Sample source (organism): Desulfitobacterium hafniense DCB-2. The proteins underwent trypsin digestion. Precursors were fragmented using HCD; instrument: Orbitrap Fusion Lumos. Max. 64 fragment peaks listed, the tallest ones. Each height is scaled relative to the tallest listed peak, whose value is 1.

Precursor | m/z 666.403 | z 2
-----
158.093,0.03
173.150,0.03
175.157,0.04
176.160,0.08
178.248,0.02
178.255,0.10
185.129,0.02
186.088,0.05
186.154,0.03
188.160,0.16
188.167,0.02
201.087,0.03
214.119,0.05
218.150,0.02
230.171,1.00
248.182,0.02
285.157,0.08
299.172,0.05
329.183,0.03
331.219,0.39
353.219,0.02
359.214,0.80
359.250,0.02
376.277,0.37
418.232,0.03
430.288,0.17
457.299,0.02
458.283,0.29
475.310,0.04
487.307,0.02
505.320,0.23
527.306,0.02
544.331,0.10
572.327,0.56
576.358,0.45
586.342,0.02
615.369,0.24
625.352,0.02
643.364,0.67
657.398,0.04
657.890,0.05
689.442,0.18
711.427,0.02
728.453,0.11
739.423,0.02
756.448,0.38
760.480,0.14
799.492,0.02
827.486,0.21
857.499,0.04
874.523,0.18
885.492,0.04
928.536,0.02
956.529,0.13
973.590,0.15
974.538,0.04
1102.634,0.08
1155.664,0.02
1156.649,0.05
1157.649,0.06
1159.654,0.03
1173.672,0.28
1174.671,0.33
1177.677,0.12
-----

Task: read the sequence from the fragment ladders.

Precursor m/z 666.403, charge 2+, neutral mass 1330.791 Da.

y ions read from the C-terminal end; the starting point is water plus a proton (19.018):
y1 376.277: +357.259 = K(+229.16)
y2 505.320: +129.043 = E
y3 576.358: +71.038 = A
y4 689.442: +113.084 = L/I
y5 760.480: +71.038 = A
y6 874.523: +114.043 = N
y7 973.590: +99.067 = V
Difference between MH+ and the last y ion: 358.21 = E with the terminal +229.16

The b series goes from the N-terminus, and its starting value is a proton (1.007):
b1 359.214: +358.207 = E with the terminal +229.16
b2 458.283: +99.069 = V
b3 572.327: +114.044 = N
b4 643.364: +71.037 = A
b5 756.448: +113.084 = L/I
b6 827.486: +71.038 = A
b7 956.529: +129.043 = E
End of the b ladder to MH+ - H2O: 357.26 = K(+229.16)

It matches (+229.16)-EVNAIAEK(+229.16), which is 1330.786 Da by calculation. These steps cannot tell L from I.

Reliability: very strong
Peak annotations: 158.093 internal-NA-CO | 185.129 internal-AI | 186.088 internal-NA | 201.087 internal-AE | 214.119 internal-VN | 230.171 whole tag | 285.157 internal-VNA | 299.172 internal-NAI | 331.219 a1 | 359.214 b1 | 359.250 y1-NH3 | 376.277 y1 | 430.288 a2 | 458.283 b2 | 487.307 y2-H2O | 505.320 y2 | 544.331 a3 | 572.327 b3 | 576.358 y3 | 615.369 a4 | 625.352 b4-H2O | 643.364 b4 | 657.398 precursor-H2O^2+ | 657.890 precursor-NH3^2+ | 689.442 y4 | 728.453 a5 | 739.423 b5-NH3 | 756.448 b5 | 760.480 y5 | 799.492 a6 | 827.486 b6 | 857.499 y6-NH3 | 874.523 y6 | 928.536 a7 | 956.529 b7 | 973.590 y7